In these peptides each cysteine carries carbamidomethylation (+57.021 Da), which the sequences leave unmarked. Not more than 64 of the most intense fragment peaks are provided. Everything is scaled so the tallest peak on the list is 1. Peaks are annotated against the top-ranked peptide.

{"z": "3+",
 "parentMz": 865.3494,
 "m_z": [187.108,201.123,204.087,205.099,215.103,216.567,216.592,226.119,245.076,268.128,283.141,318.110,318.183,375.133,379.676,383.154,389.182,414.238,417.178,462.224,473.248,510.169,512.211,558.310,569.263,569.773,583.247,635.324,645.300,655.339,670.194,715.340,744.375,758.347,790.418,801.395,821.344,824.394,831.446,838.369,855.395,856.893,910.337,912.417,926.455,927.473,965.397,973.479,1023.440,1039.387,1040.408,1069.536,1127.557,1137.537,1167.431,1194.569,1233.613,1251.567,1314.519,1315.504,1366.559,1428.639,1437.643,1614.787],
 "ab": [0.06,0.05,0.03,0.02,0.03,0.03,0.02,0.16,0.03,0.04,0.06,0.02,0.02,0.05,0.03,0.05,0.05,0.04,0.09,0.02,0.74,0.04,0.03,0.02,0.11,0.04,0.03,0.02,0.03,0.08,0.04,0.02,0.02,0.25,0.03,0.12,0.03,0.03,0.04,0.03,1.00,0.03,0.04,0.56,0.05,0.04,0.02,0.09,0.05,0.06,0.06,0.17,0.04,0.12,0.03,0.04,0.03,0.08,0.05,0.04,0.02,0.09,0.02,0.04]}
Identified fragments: 187.108 is a2, 215.103 is b2, 226.119 is internal PQ, 268.128 is internal GPP[Oxidation], 283.141 is internal GPQ, 375.133 is b3, 379.676 is y7^2+, 473.248 is y4, 510.169 is internal CSFD, 569.263 is y11^2+, 645.300 is y6, 758.347 is y7, 838.369 is y8-17, 855.395 is y8, 912.417 is y9, 1023.440 is y10-17, 1137.537 is y11, 1194.569 is y12, 1251.567 is y13, 1437.643 is y15
Putative peptide: DVCCSFDCIADGGPQGPP[Oxidation]GDP[Oxidation]GQR
Certainty: tentative

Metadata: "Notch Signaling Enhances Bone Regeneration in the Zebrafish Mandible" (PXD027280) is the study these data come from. The sample material stems from Danio rerio. Recorded for this sample: material: regenerating mandible tissue. Proteolysis: trypsin. Spectrometer: Q Exactive HF. Multiply charged fragments may be listed at their singly charged m/z, since the data were charge-deconvoluted.